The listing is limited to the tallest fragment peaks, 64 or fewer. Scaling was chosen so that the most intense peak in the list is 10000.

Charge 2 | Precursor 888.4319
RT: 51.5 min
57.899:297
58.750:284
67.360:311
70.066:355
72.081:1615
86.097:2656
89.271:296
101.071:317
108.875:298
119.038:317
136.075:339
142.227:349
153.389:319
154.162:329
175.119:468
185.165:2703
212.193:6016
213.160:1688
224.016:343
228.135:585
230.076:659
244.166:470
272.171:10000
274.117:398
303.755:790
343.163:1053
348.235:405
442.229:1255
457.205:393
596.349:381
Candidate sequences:
  VINDLNLDSNQYDPR, probability 0.90
Mods: none
Chemical formula: C75H118N22O28
Monoisotopic mass: 1774.8486 Da
Precursor error: +0.4 ppm
Cleavages seen: 4 of 14
Observed mass: 1774.849 Da
Order taken from the database: V1-I2, N3-D4, L5-D13
Assignments:
- y1, 175.119
- y2, 272.171
- b2, 213.160
- b4, 442.229
- a2, 185.165
- int. IN, 228.135
- int. ND, 230.076
- int. IND, 343.163
- int. NDLN, 457.205
- immonium P, 70.066
- immonium V, 72.081
- immonium L/I, 86.097
- immonium Q, 101.071
- immonium Y, 136.075

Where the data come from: The biological source of the sample is Fructobacillus tropaeoli. Digestion: trypsin. Note that the data were acquired on Q Exactive HF with HCD fragmentation.